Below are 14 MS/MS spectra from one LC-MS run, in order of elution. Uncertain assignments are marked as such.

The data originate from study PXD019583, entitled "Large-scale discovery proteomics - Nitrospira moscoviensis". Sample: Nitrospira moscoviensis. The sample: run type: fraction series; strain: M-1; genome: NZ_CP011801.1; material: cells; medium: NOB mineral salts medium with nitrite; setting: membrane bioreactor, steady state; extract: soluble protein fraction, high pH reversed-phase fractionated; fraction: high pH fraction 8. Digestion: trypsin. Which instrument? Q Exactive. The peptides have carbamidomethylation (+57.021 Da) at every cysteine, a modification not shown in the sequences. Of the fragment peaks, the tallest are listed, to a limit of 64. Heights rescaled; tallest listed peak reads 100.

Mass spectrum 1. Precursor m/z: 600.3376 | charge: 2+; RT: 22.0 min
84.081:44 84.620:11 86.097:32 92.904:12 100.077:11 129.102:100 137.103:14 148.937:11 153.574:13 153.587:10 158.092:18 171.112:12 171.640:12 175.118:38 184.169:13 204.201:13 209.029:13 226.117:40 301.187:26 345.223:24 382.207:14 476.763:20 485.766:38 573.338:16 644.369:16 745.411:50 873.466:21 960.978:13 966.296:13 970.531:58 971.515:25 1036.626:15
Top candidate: KTPQTALDVAR (secure)
Fragment annotation:
y(9): 970.531
y(7): 745.411
K-NH3 immonium: 84.081
internal PQ: 226.117
y(1): 175.118
y(9)++: 485.766
L/I immonium: 86.097
y(3): 345.223
y(8): 873.466
y(9)-H2O++: 476.763
y(1)-NH3: 158.092
y(6): 644.369
y(5): 573.338
internal VA: 171.112

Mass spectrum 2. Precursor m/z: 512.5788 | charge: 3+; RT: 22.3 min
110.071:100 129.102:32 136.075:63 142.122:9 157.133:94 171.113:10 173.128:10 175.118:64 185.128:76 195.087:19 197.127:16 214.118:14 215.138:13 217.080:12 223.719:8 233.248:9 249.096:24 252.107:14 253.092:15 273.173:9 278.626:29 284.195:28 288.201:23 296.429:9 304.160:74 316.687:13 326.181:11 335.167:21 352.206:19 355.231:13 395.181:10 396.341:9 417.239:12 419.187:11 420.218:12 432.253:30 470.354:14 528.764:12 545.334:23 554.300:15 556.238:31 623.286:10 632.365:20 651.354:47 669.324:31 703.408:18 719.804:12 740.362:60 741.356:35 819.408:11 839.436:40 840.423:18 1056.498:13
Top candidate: YGGHAMTDASLKER (probable)
Fragment annotation:
H immonium: 110.071
y(2): 304.160
y(1): 175.118
Y immonium: 136.075
y(3): 432.253
y(4): 545.334
y(5): 632.365
y(6)++: 352.206
y(6): 703.408
internal GGH: 252.107
y(5)++: 316.687
y(4)++: 273.173

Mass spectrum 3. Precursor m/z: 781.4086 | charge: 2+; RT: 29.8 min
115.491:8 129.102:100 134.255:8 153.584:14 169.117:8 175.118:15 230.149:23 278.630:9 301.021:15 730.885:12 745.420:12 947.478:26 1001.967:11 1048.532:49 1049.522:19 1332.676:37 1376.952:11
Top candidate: TKGNLTSDEQTVLR (probable)
Fragment annotation:
y(9): 1048.532
y(12): 1332.676
y(8): 947.478
b(2): 230.149
y(1): 175.118
y(13)++: 730.885
y(6): 745.420

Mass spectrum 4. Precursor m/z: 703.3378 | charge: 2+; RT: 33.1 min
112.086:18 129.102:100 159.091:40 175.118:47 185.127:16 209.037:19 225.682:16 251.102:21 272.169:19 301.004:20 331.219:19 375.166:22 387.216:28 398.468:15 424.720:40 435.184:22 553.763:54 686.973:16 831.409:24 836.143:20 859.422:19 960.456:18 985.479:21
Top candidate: IADEEGMLSERR (probable)
Fragment annotation:
y(9)++: 553.763
y(1): 175.118
y(7)++: 424.720
y(7)-NH3: 831.409
y(2): 331.219
y(8)-NH3: 960.456
R-NH3 immonium: 112.086
b(2): 185.127

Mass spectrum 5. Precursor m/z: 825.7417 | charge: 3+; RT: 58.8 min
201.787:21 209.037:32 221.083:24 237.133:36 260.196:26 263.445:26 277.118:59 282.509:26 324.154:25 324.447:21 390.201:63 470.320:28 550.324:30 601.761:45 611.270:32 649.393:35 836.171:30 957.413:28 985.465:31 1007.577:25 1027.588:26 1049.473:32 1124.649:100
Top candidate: VHAGPHVCGGMTM[Oxidation]PPEIIVSEIK (outside chance); alternatively VHAGPHVCGGM[Oxidation]TMPPEIIVSEIK (outside chance)
Positional isomers that this scan does not fully resolve.
Fragment annotation under the best match:
y(10): 1124.649
b(2): 237.133
internal PPEIIV: 649.393
internal PPEII: 550.324
y(9): 1027.588
y(2): 260.196
internal PPE: 324.154

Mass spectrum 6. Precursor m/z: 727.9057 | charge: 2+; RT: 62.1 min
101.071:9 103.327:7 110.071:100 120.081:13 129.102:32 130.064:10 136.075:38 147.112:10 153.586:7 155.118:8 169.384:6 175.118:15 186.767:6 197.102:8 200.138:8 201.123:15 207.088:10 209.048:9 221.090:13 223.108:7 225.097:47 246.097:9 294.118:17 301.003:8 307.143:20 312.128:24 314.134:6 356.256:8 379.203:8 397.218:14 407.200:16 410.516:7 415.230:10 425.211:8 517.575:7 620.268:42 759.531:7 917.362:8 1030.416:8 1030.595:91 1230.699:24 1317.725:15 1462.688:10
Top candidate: HSSIPVFAIGGITR (probable)
Fragment annotation:
H immonium: 110.071
y(10): 1030.595
b(2): 225.097
y(12): 1230.699
b(3): 312.128
b(3)-H2O: 294.118
b(4)-H2O: 407.200
y(1): 175.118
internal SI: 201.123
a(4): 397.218
F immonium: 120.081
internal PVFA: 415.230
b(2)-H2O: 207.088
a(2): 197.102
b(4): 425.211

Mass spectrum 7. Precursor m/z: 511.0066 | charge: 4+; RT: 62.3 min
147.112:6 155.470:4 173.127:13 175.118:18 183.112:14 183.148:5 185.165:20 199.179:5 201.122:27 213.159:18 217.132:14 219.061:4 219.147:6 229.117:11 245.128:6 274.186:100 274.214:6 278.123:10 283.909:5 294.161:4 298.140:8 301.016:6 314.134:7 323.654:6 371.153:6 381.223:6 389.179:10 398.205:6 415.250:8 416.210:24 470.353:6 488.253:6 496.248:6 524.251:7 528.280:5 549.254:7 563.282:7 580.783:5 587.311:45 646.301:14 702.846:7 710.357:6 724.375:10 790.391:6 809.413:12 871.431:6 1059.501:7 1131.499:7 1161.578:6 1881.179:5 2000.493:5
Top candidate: LDLSAHPFTTSFHPTDVR (secure)
Fragment annotation:
y(2): 274.186
y(5): 587.311
a(2): 201.122
y(1): 175.118
internal PF-CO: 217.132
b(2): 229.117
y(6): 724.375
y(9): 1059.501
y(12)++: 702.846
internal PTD: 314.134
y(7): 871.431
internal PF: 245.128
y(10)++: 580.783
y(5)++: 294.161

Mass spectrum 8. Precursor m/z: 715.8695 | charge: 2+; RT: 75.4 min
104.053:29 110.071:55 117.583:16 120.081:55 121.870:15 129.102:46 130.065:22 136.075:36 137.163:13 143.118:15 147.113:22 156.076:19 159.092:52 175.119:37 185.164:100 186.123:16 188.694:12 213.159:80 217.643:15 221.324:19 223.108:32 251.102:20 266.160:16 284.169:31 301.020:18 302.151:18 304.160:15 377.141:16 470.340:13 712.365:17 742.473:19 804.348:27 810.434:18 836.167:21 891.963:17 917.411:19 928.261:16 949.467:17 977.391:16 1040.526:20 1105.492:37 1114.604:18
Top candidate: VLLGMIEEFDHK (probable)
Fragment annotation:
a(2): 185.164
b(2): 213.159
H immonium: 110.071
F immonium: 120.081
y(1)-H2O: 129.102
y(9): 1105.492
y(2): 284.169
M immonium: 104.053
y(6): 804.348
y(1): 147.113
internal LGM: 302.151
y(2)-H2O: 266.160

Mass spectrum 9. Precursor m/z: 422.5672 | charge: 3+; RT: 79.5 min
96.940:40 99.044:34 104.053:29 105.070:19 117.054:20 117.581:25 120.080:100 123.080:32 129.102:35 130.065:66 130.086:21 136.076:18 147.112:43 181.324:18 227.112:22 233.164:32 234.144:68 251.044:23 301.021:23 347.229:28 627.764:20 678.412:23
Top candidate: GGGMITAALFLSK (probable)
Fragment annotation:
F immonium: 120.080
y(2): 234.144
y(1): 147.112
y(1)-H2O: 129.102
M immonium: 104.053
y(3): 347.229
y(6): 678.412
y(1)-NH3: 130.086

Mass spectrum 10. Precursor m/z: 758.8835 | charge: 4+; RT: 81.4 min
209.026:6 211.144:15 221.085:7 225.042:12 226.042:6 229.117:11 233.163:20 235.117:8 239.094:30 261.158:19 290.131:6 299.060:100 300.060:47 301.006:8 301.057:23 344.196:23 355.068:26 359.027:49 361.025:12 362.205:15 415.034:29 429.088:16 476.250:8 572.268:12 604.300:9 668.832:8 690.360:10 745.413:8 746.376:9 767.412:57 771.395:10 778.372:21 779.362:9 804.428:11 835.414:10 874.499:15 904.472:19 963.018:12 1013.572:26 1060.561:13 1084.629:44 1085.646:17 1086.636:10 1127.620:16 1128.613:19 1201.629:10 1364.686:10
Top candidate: LDACYIRPLVYIGYGAM[Oxidation]GVHPGNNPIR (probable)
Fragment annotation:
y(7): 767.412
y(15)++: 778.372
y(8): 904.472
y(10): 1060.561
b(2): 229.117
b(10): 1201.629
b(11): 1364.686
y(15)-CH4SO++: 746.376
y(11)++: 604.300

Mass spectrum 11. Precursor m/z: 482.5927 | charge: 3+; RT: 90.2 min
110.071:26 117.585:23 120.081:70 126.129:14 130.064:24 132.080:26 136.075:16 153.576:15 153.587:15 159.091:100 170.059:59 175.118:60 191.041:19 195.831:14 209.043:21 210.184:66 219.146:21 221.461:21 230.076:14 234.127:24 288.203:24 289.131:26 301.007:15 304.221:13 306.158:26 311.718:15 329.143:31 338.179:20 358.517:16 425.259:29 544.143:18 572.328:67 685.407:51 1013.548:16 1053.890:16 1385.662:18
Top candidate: WFVNDVIFHLR (secure)
Fragment annotation:
W immonium: 159.091
F immonium: 120.081
y(4): 572.328
y(1): 175.118
y(5): 685.407
internal VND: 329.143
y(3): 425.259
a(2): 306.158
H immonium: 110.071
y(2): 288.203
y(8): 1013.548
internal ND: 230.076

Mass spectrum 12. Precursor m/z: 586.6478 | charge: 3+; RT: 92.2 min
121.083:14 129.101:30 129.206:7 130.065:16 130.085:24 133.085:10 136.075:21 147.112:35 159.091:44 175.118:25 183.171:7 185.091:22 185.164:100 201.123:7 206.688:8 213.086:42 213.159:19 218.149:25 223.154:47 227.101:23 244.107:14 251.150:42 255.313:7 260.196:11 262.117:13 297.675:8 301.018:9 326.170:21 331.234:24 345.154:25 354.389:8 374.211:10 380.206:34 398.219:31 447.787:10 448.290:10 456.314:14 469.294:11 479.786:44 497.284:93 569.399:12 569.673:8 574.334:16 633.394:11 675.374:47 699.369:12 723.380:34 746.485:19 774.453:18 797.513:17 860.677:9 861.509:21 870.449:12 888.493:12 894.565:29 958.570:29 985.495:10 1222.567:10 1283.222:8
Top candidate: HIFVPEFNVTGWLAK (secure)
Fragment annotation:
b(4): 497.284
y(6): 675.374
a(2): 223.154
W immonium: 159.091
b(2): 251.150
y(1): 147.112
b(3)-H2O: 380.206
b(6): 723.380
b(3): 398.219
y(1)-H2O: 129.101
y(2): 218.149
internal TGW: 345.154
y(1)-NH3: 130.085
y(3): 331.234
internal PE: 227.101
internal VPE: 326.170
y(7): 774.453
y(5): 574.334
internal GW: 244.107
internal FN: 262.117
b(7): 870.449
y(8): 888.493
a(4): 469.294
b(5)++: 297.675
y(2)-NH3: 201.123

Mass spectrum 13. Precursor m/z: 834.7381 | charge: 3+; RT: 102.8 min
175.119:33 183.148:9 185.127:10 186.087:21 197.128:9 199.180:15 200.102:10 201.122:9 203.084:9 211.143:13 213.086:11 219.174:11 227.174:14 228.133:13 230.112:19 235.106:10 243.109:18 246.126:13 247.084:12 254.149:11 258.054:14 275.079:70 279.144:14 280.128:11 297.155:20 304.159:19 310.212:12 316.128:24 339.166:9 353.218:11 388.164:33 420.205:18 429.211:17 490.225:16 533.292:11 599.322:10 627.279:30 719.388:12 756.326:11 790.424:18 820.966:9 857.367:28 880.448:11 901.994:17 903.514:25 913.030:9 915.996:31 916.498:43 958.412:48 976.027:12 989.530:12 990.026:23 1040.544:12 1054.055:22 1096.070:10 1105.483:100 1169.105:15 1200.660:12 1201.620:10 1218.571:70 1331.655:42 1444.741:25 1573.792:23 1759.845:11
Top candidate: NCLNAGLWELLLFTTEHGEER (secure)
Fragment annotation:
y(9): 1105.483
b(2): 275.079
y(10): 1218.571
y(8): 958.412
y(11): 1331.655
b(3): 388.164
y(1): 175.119
y(5): 627.279
y(7): 857.367
y(12): 1444.741
internal WE: 316.128
y(13): 1573.792
internal NA: 186.087
y(2): 304.159
internal NAG: 243.109
internal LWE: 429.211
y(4): 490.225
b(2)-NH3: 258.054
internal LN: 228.133
a(2): 247.084
y(14): 1759.845
y(14)++: 880.448
y(6): 756.326
Probable co-eluting peptide: LIDRPLRPLFPEGYYFETQVIASVLSADK (4+, m/z 835.20): b(2) 227.174, y(4) 420.205, y(5) 533.292, y(7) 719.388, y(8) 790.424, y(9) 903.514

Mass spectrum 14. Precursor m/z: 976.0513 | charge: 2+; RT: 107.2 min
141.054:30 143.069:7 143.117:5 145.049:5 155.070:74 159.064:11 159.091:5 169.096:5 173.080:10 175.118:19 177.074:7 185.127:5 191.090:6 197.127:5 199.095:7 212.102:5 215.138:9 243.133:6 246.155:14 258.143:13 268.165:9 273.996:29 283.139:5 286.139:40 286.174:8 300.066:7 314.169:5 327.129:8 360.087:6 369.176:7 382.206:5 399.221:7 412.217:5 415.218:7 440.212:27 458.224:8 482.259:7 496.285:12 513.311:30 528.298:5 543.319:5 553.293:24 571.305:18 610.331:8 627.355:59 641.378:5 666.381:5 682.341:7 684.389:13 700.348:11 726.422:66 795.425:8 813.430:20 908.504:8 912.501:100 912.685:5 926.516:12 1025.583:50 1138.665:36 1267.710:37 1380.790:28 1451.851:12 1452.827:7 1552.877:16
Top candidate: DGIITALELLWVNPAVAR (secure)
Fragment annotation:
y(8): 912.501
y(7): 726.422
y(6): 627.355
y(9): 1025.583
b(3): 286.139
y(11): 1267.710
y(10): 1138.665
y(5): 513.311
y(12): 1380.790
b(6)-H2O: 553.293
b(8): 813.430
y(1): 175.118
b(6): 571.305
y(14): 1552.877
y(2): 246.155
a(3): 258.143
b(7): 684.389
y(5)-NH3: 496.285
b(9): 926.516
internal PAV: 268.165
internal IT: 215.138
b(8)-H2O: 795.425
y(6)-NH3: 610.331
internal ITA: 286.174
b(9)-H2O: 908.504
internal TALE: 415.218
b(5)-H2O: 482.259
b(4): 399.221
internal LE: 243.133
internal NP: 212.102
W immonium: 159.091
internal VNPA: 382.206
internal ALE: 314.169
internal PA: 169.096
internal NPA: 283.139
internal AL: 185.127
internal IT-H2O: 197.127
b(7)-H2O: 666.381